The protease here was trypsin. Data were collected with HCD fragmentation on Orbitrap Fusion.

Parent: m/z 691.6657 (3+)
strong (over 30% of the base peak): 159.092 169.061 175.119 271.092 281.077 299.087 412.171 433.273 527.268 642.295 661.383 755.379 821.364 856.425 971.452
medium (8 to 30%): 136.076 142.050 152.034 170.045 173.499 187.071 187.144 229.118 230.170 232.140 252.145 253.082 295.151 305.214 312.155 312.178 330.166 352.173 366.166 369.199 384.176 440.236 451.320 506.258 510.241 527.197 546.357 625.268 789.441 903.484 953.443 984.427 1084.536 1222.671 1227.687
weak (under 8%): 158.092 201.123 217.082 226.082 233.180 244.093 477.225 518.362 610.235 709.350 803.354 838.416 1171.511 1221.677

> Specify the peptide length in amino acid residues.
A total of 14 residues.

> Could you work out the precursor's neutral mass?
That works out to 2071.975 Da: (m/z − 1.00728) × 3.

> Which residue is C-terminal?
Arginine (R)

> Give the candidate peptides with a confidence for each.
(tmtpro)-QIDQNWYEGEHHGR (confident)

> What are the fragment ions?
- imm. Y, 136.08
- y(1)-NH3, 158.09
- imm. W, 159.09
- y(1), 175.12
- y(2), 232.14
- tag ion, 305.21
- y(3)-NH3, 352.17
- y(3), 369.20
- b(1), 433.27
- y(4), 506.26
- a(2), 518.36
- b(2), 546.36
- b(3), 661.38
- b(4), 789.44
- y(7)-H2O, 803.35
- y(7), 821.36
- b(5), 903.48
- y(8), 984.43

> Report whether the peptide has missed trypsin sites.
None present.